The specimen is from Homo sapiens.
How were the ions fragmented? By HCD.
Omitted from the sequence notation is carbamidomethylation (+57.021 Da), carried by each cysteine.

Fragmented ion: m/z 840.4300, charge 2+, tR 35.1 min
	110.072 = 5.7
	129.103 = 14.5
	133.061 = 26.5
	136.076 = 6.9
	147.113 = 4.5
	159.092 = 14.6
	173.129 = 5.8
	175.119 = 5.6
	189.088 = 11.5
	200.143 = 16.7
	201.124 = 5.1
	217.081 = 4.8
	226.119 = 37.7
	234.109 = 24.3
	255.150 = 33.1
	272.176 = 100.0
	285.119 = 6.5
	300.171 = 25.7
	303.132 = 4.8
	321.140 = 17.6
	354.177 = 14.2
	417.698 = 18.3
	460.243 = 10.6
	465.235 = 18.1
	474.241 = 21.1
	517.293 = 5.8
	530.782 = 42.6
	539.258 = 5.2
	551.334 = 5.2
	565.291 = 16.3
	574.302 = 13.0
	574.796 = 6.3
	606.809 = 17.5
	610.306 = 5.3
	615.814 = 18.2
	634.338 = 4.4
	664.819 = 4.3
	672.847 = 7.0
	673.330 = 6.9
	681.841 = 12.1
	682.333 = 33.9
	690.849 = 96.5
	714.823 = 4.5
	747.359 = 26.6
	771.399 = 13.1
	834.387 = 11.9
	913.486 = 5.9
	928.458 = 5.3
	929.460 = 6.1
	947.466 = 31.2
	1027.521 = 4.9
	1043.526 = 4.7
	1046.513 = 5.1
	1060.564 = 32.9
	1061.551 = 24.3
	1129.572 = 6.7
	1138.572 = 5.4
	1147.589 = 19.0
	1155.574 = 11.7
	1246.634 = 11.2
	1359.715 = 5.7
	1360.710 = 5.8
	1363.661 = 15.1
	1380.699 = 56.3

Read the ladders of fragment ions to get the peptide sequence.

Neutral precursor mass: 1678.845 Da, from m/z 840.4300 at charge 2+.

y series, read from the C-terminus, beginning at water plus a proton (19.018):
y1 133.061: +114.043 = N
y2 234.109: +101.048 = T
y3 321.140: +87.031 = S
y ion 634.338: +313.198 = a stretch that the mass alone does not identify
y ion 771.399: +137.061 = H
y ion 913.486: +142.087 = possibly A + A
y ion 1027.521: +114.035 = N
y ion 1155.574: +128.053 = Q
y ion 1380.699: +225.125 = a gap consistent with P + Q
From the final y ion to the whole peptide (MH+): 299.15 = a gap consistent with L/I + W

Reading the b ions from the N-terminus, with a proton (1.007) as the start:
b2 300.171: +299.164 = a gap consistent with L/I + W
b ion 1046.513: +746.342 = a stretch that the mass alone does not identify
b ion 1246.634: +200.121 = a gap consistent with L/I + S, or T + V
b ion 1359.715: +113.081 = L/I
MH+ - H2O - last b ion: 302.13 = a stretch that the mass alone does not identify

Together the steps give [299.164 Da][225.125 Da]QN[142.087 Da]H[200.121 Da]LSTN, with each open stretch written as its mass. L stands for leucine or isoleucine, which have the same mass.

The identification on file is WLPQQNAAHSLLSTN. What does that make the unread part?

WL accounts for the 299.164 gap (calc. 299.163).
PQ accounts for the 225.125 gap (calc. 225.111).
AA accounts for the 142.087 gap (calc. 142.074).
SL accounts for the 200.121 gap (calc. 200.116).
Peptide mass: 1678.843 Da (calculated).

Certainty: 0.99
Marked peaks: 272.176 [a2+] | 690.849 [y13++] | 1380.699 [y13+] | 226.119 [internal PQ] | 682.333 [y13-NH3++] | 133.061 [y1+] | 300.171 [b2+] | 234.109 [y2+] | 321.140 [y3+] | 1363.661 [y13-NH3+] | 159.092 [immonium W] | 354.177 [internal PQQ] | 771.399 [y7+] | 681.841 [y13-H2O++] | 1155.574 [y11+] | 189.088 [internal ST] | 1246.634 [b11+] | 913.486 [y9+] | 173.129 [internal SL-CO] | 1360.710 [b12+ 13C] | 1359.715 [b12+] | 110.072 [immonium H] | 539.258 [internal PQQNA] | 201.124 [internal SL] | 1046.513 [b9+] | 1027.521 [y10+] | 217.081 [y2-NH3+] | 303.132 [y3-H2O+] | 634.338 [y6+]